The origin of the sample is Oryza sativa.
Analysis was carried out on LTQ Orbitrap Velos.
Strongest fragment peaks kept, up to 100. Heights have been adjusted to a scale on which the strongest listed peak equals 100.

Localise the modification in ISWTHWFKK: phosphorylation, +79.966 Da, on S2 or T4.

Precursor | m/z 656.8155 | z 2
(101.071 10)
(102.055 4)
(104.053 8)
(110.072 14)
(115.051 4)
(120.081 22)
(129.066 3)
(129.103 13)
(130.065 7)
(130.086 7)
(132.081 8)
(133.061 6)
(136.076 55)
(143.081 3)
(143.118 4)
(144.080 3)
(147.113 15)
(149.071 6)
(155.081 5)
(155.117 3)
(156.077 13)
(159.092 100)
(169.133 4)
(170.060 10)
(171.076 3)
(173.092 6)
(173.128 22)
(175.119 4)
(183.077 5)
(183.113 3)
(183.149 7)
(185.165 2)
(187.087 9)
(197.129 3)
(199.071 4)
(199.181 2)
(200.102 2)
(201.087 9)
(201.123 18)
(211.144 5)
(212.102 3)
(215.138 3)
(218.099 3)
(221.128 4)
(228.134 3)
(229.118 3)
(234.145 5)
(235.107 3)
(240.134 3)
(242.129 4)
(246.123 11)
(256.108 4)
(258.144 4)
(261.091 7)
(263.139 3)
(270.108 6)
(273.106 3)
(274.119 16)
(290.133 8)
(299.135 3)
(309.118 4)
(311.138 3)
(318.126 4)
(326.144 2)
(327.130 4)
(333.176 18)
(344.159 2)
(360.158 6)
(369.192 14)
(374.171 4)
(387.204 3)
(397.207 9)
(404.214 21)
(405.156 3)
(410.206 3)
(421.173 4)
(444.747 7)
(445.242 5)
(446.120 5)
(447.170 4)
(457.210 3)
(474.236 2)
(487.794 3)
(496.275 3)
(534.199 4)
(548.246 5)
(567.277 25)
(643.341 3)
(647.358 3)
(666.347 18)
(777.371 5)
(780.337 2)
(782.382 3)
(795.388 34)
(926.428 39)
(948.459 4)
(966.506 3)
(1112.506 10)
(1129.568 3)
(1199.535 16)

The ions b(2) at 201.123, y(6) at 926.428 and y(7) at 1112.506 fit T4 and not S2. Result: site T4, ISWT[Phospho]HWFKK.

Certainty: high, 99%
What each peak is:
- 159.092: imm W
- 926.428: y(6)
- 173.128: a(2)
- 120.081: imm F
- 201.123: b(2)
- 1199.535: y(8)
- 147.113: y(1)
- 110.072: imm H
- 369.192: b(3)-H2O
- 129.103: y(1)-H2O
- 1112.506: y(7)
- 130.086: y(1)-NH3
- 548.246: y(7)-NH3++
- 183.113: b(2)-H2O
- 387.204: b(3)